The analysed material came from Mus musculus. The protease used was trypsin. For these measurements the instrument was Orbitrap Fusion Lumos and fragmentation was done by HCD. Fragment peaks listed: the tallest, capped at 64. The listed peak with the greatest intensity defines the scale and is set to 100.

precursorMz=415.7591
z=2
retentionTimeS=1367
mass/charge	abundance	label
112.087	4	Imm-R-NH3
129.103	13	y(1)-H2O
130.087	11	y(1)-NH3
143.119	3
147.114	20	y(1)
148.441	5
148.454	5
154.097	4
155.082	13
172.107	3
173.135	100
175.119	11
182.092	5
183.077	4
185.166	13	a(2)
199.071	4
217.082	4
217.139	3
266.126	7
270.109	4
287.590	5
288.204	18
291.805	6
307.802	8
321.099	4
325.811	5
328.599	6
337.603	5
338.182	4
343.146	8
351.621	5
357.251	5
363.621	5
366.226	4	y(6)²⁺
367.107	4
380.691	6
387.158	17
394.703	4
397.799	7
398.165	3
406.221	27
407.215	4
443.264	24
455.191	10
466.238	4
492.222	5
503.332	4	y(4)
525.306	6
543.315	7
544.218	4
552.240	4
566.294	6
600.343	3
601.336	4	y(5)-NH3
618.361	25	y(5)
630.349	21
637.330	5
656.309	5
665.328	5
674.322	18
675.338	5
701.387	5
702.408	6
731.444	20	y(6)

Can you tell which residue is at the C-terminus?
Lysine (K)

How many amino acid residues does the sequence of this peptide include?
It has 7 residues.

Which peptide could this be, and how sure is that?
VIDRLSK
Conf.: 95%

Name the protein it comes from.
Collagen alpha-1(VI) chain (Col6a1, Q04857), residues 640 to 646.